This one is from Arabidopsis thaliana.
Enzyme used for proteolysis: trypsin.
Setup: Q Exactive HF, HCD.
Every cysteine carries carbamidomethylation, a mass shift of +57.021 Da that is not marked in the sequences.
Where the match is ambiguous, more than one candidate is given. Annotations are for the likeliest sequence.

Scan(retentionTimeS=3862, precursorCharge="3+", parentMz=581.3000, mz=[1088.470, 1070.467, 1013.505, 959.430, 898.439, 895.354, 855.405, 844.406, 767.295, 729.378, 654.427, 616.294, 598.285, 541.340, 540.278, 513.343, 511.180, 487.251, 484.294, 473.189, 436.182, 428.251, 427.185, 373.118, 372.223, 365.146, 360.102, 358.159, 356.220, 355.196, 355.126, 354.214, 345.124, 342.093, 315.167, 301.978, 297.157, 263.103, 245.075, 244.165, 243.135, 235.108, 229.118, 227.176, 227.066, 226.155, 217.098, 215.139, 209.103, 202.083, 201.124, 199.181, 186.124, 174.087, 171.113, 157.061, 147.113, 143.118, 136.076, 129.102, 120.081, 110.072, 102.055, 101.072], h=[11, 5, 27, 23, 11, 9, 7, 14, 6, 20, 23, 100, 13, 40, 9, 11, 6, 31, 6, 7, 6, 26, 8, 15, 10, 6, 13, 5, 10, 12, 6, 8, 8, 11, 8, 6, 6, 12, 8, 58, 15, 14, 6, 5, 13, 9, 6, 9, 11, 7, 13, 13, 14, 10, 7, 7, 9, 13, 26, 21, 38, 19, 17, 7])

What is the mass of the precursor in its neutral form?
1740.878 Da, the result of (m/z minus 1.00728) times 3.

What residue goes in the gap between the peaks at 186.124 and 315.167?
They sit 129.043 apart, and that matches glutamate (E) (residue mass 129.043).

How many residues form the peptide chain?
Residues: 15.

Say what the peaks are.
y(1) at 147.11 | y(2) at 244.17 | y(3) at 372.22 | y(4) at 487.25 | y(5) at 616.29 | y(6) at 729.38 | y(7) at 844.41 | y(8) at 959.43 | y(9) at 1088.47 | b(2) at 186.12 | b(3) at 315.17 | b(4) at 428.25 | b(5) at 541.34 | y(1)-H2O at 129.10 | y(2)-H2O at 226.16 | y(3)-H2O at 354.21 | y(3)-NH3 at 355.20 | y(5)-H2O at 598.29 | y(9)-H2O at 1070.47 | b(3)-H2O at 297.16 | a(5) at 513.34 | int IL-CO at 199.18 | int DI-CO at 201.12 | int EI-CO at 215.14 | int ED-H2O at 227.07 | int IL at 227.18 | int DI at 229.12 | int EI at 243.14 | int ED at 245.08 | int EDD-H2O at 342.09 | int EIL at 356.22 | int IED at 358.16 | int EDD at 360.10 | int IEDD at 473.19 | immonium Q at 101.07 | immonium E at 102.06

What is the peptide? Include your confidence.
GKEILIEDDIEDQPK
Estimated confidence: 99%

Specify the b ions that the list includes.
b2, b3, b4 and b5.

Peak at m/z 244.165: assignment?
m/z 244.165 = y(2); the last 2 residues (PK), charge 1+.

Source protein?
(thale cress) hypothetical protein (AT9943_LOCUS23065, A0A7G2FKI5), residues 61 to 75 (not unique: other genes encoding it, 1).

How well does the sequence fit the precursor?
Theory gives m/z 581.3000; the error is then 0.0 ppm.